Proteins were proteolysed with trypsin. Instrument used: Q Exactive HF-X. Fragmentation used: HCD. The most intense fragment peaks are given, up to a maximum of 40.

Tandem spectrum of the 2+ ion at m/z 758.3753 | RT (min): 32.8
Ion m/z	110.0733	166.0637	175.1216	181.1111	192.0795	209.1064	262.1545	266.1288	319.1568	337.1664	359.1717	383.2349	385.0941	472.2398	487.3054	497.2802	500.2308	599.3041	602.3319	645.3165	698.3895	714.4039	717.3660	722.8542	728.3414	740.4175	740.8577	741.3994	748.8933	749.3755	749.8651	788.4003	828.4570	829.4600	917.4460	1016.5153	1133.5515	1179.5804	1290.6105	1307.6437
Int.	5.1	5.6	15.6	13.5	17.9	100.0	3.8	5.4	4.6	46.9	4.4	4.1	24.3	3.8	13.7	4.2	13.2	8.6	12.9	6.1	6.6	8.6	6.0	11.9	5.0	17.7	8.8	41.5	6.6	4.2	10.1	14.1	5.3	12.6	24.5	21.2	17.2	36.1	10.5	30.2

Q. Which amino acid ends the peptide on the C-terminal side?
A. Arginine, i.e. R.

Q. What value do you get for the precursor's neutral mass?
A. First m/z − 1.00728, then × 2: 1514.736 Da.

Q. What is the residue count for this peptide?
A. Peptide length = 13 residues.

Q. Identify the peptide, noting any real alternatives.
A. {"AHQYVEADDAQLR": "99%"}

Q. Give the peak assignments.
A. 175.12 -> y1, 487.31 -> y4, 602.33 -> y5, 717.37 -> y6, 788.40 -> y7, 917.45 -> y8, 1016.52 -> y9, 1179.58 -> y10, 1307.64 -> y11, 722.85 -> y12^2+, 209.11 -> b2, 337.17 -> b3, 500.23 -> b4, 599.30 -> b5, 728.34 -> b6, 1290.61 -> y11-NH3, 645.32 -> y11-H2O^2+, 319.16 -> b3-H2O, 181.11 -> a2, 472.24 -> a4, 749.38 -> p-H2O^2+, 749.87 -> p-NH3^2+, 266.13 -> internal HQ, 110.07 -> immonium H